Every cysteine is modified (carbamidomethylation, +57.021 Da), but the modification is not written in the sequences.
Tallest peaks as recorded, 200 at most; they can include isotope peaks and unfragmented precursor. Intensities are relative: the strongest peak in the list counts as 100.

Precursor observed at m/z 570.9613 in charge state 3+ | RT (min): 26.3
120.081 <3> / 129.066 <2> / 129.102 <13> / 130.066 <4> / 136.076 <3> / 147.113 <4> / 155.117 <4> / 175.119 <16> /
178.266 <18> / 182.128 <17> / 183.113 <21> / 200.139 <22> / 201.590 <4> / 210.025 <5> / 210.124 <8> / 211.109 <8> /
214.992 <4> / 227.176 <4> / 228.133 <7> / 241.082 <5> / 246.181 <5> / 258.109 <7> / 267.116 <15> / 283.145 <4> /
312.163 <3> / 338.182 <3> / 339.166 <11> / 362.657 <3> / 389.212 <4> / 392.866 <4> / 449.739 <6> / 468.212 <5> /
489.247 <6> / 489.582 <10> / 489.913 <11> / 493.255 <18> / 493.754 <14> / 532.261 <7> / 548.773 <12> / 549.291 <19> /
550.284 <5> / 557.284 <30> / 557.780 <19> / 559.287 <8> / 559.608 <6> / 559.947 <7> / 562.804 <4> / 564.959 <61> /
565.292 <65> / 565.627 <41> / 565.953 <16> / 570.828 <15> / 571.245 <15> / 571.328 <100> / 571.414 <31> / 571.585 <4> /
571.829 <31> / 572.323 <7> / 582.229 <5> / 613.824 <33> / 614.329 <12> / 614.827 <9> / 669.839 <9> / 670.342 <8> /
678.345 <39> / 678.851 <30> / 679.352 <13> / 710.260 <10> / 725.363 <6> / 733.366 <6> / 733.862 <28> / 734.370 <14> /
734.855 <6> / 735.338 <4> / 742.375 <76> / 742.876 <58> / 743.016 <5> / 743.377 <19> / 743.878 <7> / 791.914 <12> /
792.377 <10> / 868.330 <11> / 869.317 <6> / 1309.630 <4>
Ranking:
1) QVQEIQSHMGRLER (0.99)
Mods: none
Explained intensity: 57%
Backbone bonds with an ion: 8 of 13
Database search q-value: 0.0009
Organism: Mus musculus
Residues the ladder does not order: H8-E13
Matched peaks: 175.119 y1, 449.739 y7 2+, 493.255 y8 2+, 557.284 y9 2+, 613.824 y10 2+, 678.345 y11 2+, 742.375 y12 2+, 791.914 y13 2+, 228.133 b2, 548.773 y9-NH3 2+, 669.839 y11-NH3 2+, 733.366 y12-H2O 2+, 733.862 y12-NH3 2+, 210.124 b2-H2O, 211.109 b2-NH3, 338.182 b3-H2O, 339.166 b3-NH3, 468.212 b4-NH3, 532.261 b9-H2O 2+, 200.139 a2, 564.959 prec-H2O 3+, 258.109 int(QE), 493.754 y8 2+ 13C, 565.292 prec-H2O 3+ 13C, 565.627 prec-H2O 3+ 13C2, 614.329 y10 2+ 13C, 614.827 y10 2+ 13C2, 670.342 y11-NH3 2+ 13C, 678.851 y11 2+ 13C, 679.352 y11 2+ 13C2, 734.370 y12-NH3 2+ 13C, 742.876 y12 2+ 13C, 743.377 y12 2+ 13C2, 743.878 y12 2+ 13C3

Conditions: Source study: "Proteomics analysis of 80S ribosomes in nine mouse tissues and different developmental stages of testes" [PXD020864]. The origin of the sample is Mus musculus. Experimental condition: material: kidney; time: adult; extract: 80S ribosome (monosome) proteins. The proteins underwent trypsin digestion. Instrument and fragmentation method: Orbitrap Fusion Lumos, HCD.